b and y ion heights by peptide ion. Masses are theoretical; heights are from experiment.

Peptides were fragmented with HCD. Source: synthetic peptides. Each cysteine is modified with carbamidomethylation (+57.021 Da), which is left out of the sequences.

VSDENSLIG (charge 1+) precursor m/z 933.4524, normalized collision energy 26
<pre>
431.177 | 25 (b4)
545.220 | 41 (b5)
632.252 | 34 (b6)
745.336 | 100 (b7)
858.420 | 45 (b8)
</pre>

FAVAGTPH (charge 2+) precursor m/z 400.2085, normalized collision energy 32
<pre>
156.077 | 22 (y1)
219.113 | 42 (b2)
253.130 | 100 (y2)
318.181 | 3 (b3)
354.177 | 3 (y3)
411.199 | 10 (y4)
482.236 | 25 (y5)
581.304 | 9 (y6)
652.341 | 6 (y7)
</pre>

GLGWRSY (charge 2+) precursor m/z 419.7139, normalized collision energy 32
<pre>
171.113 | 10 (b2)
182.081 | 2 (y1)
228.134 | 2 (b3)
329.177 | 2 (b6++)
425.214 | 10 (y3)
611.294 | 10 (y4)
668.315 | 100 (y5)
</pre>

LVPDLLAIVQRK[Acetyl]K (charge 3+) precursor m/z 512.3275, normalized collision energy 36
<pre>
147.113 | 3 (y1)
213.160 | 23 (b2)
317.218 | 7 (y2)
350.727 | 6 (y5++)
407.269 | 14 (y6++)
442.787 | 29 (y7++)
473.319 | 12 (y3)
499.329 | 33 (y8++)
555.872 | 43 (y9++)
601.378 | 38 (y4)
613.385 | 52 (y10++)
661.911 | 60 (y11++)
700.446 | 75 (y5)
722.445 | 2 (b7)
813.531 | 65 (y6)
884.568 | 100 (y7)
997.652 | 39 (y8)
1110.736 | 13 (y9)
1225.763 | 8 (y10)
</pre>

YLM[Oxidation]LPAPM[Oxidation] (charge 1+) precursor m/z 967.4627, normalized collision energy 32
<pre>
166.053 | 3 (y1)
263.106 | 100 (y2)
277.155 | 5 (b2)
334.143 | 5 (y3)
424.190 | 36 (b3)
431.196 | 36 (y4)
537.274 | 5 (b4)
544.280 | 6 (y5)
634.327 | 3 (b5)
705.364 | 3 (b6)
</pre>

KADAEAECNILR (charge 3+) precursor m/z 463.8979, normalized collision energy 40
<pre>
175.119 | 100 (y1)
200.139 | 22 (b2)
201.147 | 3 (y3++)
288.203 | 71 (y2)
315.166 | 12 (b3)
338.184 | 3 (y5++)
386.203 | 25 (b4)
401.287 | 40 (y3)
515.246 | 37 (b5)
515.330 | 64 (y4)
586.283 | 29 (b6)
675.361 | 52 (y5)
715.326 | 8 (b7)
804.403 | 11 (y6)
</pre>